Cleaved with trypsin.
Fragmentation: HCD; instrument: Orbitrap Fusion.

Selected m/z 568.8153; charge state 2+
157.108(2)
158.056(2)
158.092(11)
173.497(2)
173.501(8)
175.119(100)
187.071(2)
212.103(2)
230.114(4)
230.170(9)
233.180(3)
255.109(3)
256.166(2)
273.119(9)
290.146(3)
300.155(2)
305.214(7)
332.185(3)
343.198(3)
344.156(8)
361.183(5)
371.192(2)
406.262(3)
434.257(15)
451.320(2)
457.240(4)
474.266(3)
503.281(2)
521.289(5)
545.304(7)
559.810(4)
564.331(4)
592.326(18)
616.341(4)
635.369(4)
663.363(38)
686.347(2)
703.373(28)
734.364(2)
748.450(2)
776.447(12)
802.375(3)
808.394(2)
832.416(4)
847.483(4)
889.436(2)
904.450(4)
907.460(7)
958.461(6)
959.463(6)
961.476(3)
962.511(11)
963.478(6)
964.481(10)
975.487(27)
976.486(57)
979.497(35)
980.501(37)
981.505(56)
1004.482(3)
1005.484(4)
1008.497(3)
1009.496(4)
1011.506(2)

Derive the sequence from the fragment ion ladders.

For the precursor at m/z 568.8153 in charge state 2+, the neutral mass is 1135.616 Da.

y ions: C-terminus first, starting mass water plus a proton (19.018):
y1 175.119: +156.101 = R
y2 290.146: +115.027 = D
y3 361.183: +71.037 = A
y4 474.266: +113.083 = L/I
y5 545.304: +71.038 = A
y6 616.341: +71.037 = A
y7 703.373: +87.032 = S
The whole peptide (MH+) lies 433.25 above the last y ion, matching E with the terminal +304.21

Reading the b ions from the N-terminus, with a proton (1.007) as the start:
b1 434.257: +433.250 = E with the terminal +304.21
b2 521.289: +87.032 = S
b3 592.326: +71.037 = A
b4 663.363: +71.037 = A
b5 776.447: +113.084 = L/I
b6 847.483: +71.036 = A
b7 962.511: +115.028 = D
What remains between the final b ion and the whole peptide (MH+, less water)? 156.10 = R

The matching sequence is [TMTpro]-ESAALADR, which has a calculated mass of 1135.616 Da. The ladders do not distinguish L from I.

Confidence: very high
Assigned peaks:
m/z 175.12: y1
m/z 663.36: b4
m/z 703.37: y7
m/z 592.33: b3
m/z 434.26: b1
m/z 776.45: b5
m/z 962.51: b7
m/z 158.09: y1-NH3
m/z 273.12: y2-NH3
m/z 344.16: y3-NH3
m/z 305.21: whole tag
m/z 545.30: y5
m/z 521.29: b2
m/z 361.18: y3
m/z 847.48: b6
m/z 230.11: internal SAA
m/z 457.24: y4-NH3
m/z 559.81: precursor-H2O²⁺
m/z 564.33: a3
m/z 616.34: y6
m/z 635.37: a4
m/z 290.15: y2
m/z 474.27: y4
m/z 406.26: a1
m/z 343.20: internal SAAL
m/z 157.11: y1-H2O
m/z 300.16: internal LAD
m/z 686.35: y7-NH3
m/z 256.17: internal AAL
m/z 503.28: b2-H2O
m/z 212.10: internal SAA-H2O
m/z 187.07: internal AD
m/z 371.19: internal ALAD
m/z 748.45: a5